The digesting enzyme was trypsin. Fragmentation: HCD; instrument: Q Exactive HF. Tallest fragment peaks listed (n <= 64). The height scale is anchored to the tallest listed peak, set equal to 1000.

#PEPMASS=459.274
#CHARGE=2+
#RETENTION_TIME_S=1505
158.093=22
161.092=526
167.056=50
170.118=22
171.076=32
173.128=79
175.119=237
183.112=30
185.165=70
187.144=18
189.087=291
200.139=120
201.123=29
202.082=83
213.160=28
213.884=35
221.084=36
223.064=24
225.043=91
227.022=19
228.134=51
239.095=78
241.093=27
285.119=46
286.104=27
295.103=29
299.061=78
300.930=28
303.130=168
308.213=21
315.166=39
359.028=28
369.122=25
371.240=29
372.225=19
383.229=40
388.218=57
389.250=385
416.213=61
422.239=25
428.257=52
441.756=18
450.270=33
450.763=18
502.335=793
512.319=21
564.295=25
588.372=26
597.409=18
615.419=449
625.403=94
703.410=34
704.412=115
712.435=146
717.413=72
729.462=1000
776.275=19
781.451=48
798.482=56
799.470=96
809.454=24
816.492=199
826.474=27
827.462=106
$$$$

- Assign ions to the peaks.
  * 175.12 = y1
* 389.25 = y2
* 502.34 = y3
* 615.42 = y4
* 308.21 = y4(2+)
* 729.46 = y5
* 816.49 = y6
* 189.09 = b2
* 303.13 = b3
* 416.21 = b4
* 158.09 = y1-NH3
* 371.24 = y2-H2O
* 597.41 = y4-H2O
* 712.44 = y5-NH3
* 798.48 = y6-H2O
* 799.47 = y6-NH3
* 171.08 = b2-H2O
* 285.12 = b3-H2O
* 286.10 = b3-NH3
* 161.09 = a2
* 388.22 = a4
* 450.27 = precursor-H2O(2+)
* 450.76 = precursor-NH3(2+)
* 200.14 = internal NL-CO
* 202.08 = internal SN
* 228.13 = internal NL
* 315.17 = internal SNL

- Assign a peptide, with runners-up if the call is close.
  TSNLLK(hib)R
Reliability: 85%

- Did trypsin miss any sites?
  Missed cleavages: none.

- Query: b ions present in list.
  b2, b3 and b4.